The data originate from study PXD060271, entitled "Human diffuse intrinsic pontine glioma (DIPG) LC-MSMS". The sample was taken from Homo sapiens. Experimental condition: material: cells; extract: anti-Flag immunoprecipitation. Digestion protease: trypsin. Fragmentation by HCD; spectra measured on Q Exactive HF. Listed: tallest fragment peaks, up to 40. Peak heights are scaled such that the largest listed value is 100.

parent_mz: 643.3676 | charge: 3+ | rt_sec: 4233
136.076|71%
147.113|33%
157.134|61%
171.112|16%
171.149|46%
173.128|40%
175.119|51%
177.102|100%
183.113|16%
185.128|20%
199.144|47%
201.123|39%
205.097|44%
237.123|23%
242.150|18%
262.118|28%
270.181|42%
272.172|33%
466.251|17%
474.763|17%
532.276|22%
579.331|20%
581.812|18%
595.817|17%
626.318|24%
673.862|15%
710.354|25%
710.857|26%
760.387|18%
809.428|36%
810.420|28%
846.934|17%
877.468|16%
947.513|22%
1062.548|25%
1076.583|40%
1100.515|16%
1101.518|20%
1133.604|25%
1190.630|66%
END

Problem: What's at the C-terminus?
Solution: R = arginine.

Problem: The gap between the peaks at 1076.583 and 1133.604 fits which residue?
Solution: A difference of 57.021 is observed; it matches glycine (G), residue mass 57.021.

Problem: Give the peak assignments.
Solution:
- y1, 175.12
- y2, 272.17
- y4, 466.25
- y5, 579.33
- y7, 809.43
- y10, 1076.58
- y11, 1133.60
- y12, 1190.63
- y12++, 595.82
- y14++, 673.86
- b2, 199.14
- b3, 270.18
- a2, 171.15
- int. AVA, 242.15

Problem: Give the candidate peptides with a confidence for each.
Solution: VVAVAAAGVGGPGLTELGHPR, 0.99

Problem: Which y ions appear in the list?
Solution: y1, y2, y4, y5, y7, y10, y11, y12 and y14.

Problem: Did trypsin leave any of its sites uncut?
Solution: No missed cleavages.

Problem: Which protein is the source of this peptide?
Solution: Transcription factor Gibbin (AHDC1, Q5TGY3), residues 704 to 724.